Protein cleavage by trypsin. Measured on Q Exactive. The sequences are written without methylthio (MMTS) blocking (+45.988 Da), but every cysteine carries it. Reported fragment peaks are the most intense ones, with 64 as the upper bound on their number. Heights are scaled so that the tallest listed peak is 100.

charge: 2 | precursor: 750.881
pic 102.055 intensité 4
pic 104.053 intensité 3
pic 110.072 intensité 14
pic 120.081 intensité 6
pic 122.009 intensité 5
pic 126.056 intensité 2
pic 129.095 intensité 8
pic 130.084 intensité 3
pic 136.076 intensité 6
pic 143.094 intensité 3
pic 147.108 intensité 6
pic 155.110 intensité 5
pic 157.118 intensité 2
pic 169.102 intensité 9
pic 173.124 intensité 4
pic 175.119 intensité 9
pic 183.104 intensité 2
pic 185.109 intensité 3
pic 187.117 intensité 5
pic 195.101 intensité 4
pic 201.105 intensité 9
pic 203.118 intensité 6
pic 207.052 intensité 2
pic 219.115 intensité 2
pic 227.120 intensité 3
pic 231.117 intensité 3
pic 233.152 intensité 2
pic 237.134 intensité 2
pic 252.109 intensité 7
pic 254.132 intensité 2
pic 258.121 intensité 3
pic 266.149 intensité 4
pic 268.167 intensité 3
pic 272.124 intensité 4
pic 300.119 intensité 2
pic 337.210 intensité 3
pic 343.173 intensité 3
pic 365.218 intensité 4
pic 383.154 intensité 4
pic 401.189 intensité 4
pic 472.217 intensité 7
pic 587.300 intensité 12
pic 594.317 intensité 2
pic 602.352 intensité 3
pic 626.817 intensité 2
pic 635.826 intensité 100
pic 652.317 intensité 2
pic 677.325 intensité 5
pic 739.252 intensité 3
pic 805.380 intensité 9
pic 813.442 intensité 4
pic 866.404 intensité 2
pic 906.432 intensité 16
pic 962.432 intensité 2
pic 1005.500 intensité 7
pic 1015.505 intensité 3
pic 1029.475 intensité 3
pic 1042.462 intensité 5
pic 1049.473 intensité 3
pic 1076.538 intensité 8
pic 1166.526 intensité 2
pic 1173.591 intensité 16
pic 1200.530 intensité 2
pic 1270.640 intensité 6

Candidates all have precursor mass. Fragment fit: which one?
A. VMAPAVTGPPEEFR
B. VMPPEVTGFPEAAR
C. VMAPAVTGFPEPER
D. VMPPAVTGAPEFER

D, i.e. VMPPAVTGAPEFER.

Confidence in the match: 99%
Peak assignments: {"175.119": "y1", "677.325": "y5", "805.380": "y7", "906.432": "y8", "1005.500": "y9", "1076.538": "y10", "1173.591": "y11", "587.300": "y11^2", "1270.640": "y12", "635.826": "y12^2", "231.117": "b2", "626.817": "y12-18^2", "266.149": "int(PPA)", "268.167": "int(PAV)", "365.218": "int(PPAV)", "102.055": "immonium E", "104.053": "immonium M", "120.081": "immonium F"}